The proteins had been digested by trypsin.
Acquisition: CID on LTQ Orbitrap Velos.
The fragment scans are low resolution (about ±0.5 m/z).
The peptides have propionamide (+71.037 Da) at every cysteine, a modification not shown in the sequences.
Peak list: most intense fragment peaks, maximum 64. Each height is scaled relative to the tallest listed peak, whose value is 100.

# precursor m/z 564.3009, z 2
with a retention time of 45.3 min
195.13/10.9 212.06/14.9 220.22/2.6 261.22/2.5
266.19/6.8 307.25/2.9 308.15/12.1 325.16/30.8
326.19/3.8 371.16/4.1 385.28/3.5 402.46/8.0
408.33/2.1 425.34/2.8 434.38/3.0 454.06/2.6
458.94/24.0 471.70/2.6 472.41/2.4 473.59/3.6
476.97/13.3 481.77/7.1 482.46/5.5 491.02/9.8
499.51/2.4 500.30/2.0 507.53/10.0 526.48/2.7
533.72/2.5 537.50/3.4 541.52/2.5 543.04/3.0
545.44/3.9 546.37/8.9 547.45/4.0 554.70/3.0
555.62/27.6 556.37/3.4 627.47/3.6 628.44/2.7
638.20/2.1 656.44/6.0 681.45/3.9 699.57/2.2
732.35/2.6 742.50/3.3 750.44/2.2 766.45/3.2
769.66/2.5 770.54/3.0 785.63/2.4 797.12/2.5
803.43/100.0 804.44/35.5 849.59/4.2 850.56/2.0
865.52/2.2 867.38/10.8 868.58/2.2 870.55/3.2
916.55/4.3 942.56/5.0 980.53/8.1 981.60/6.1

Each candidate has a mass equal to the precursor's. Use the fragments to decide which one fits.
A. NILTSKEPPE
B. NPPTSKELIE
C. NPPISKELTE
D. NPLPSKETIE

The peptide is NPLPSKETIE (D). Matched b and y ion counts: 4 for A, 9 for B, 7 for C and 13 for D.

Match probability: 99%
Marked peaks: b2-NH3 (195.13); b2 (212.06); y2 (261.22); b3-NH3 (308.15); b3 (325.16); y8²⁺ (458.94); b9²⁺ or y4 (491.02); y9²⁺ (507.53); b7 (766.45); y7 (803.43); y7 iso1 (804.44); b8 (867.38); y8 (916.55); b9 (980.53); b9 iso1 (981.60)